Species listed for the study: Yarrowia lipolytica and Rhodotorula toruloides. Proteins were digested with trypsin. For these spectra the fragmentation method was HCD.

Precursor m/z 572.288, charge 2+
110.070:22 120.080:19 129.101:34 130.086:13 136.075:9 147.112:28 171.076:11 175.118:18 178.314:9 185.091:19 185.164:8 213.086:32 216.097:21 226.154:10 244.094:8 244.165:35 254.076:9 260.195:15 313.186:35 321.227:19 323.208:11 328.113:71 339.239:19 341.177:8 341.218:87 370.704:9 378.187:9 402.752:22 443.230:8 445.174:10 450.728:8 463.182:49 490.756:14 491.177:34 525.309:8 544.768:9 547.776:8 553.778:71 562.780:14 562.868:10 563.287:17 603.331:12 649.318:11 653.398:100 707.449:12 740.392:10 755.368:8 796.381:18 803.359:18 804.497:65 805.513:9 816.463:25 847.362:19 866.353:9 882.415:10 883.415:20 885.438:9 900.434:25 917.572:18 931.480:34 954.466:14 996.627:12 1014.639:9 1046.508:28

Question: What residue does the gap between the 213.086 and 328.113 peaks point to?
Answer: That is a gap of 115.027, so it matches aspartate (D) (residue mass 115.027).

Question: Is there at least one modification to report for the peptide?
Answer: No, there is none to report.

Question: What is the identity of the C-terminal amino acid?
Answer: Lysine, written K.

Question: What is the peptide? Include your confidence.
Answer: PDDYPSKPPK (confident, 99%)

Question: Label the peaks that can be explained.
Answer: y6+ (653.398), y3+ (341.218), b3+ (328.113), a4+ (463.182), y2+ (244.165), internal-PSK (313.186), y1-H2O+ (129.101), b4+ (491.177), y8+ (931.480), b2+ (213.086), y9+ (1046.508), y1+ (147.112), y7+ (816.463), a2+ (185.091), b7+ (803.359), prec-H2O++ (563.287), y1-NH3+ (130.086), y3-H2O+ (323.208), y2-H2O+ (226.154), Y immonium (136.075)

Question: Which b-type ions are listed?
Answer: b2, b3, b4 and b7.